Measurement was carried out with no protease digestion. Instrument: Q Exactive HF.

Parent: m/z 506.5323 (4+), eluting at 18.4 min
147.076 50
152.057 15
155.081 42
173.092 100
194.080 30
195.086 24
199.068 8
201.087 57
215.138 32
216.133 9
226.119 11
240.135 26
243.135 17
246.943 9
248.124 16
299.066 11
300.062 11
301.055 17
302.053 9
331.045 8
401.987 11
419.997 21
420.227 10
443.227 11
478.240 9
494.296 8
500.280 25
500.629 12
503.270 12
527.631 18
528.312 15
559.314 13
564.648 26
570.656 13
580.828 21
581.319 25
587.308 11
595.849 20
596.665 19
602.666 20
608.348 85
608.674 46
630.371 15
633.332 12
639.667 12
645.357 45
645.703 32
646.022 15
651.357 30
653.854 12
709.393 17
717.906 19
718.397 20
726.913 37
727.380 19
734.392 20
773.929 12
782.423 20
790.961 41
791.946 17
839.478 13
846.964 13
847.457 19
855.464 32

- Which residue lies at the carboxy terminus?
  Glutamine, written Q.

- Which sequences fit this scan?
    AEIEKFDKSKLKKTETQ - 99%

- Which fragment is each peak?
  147.076 = y1, 173.092 = a2, 201.087 = b2, 215.138 = internal-EI-CO, 216.133 = internal-KS, 243.135 = internal-EI, 248.124 = y2, 527.631 = y13+++, 570.656 = y14+++, 595.849 = y10++, 608.348 = y15+++, 645.357 = b11++, 651.357 = y16+++, 709.393 = b12++, 717.906 = y12-H2O++, 718.397 = y12-NH3++, 726.913 = y12++, 734.392 = y6, 790.961 = y13++, 846.964 = y14-NH3++, 855.464 = y14++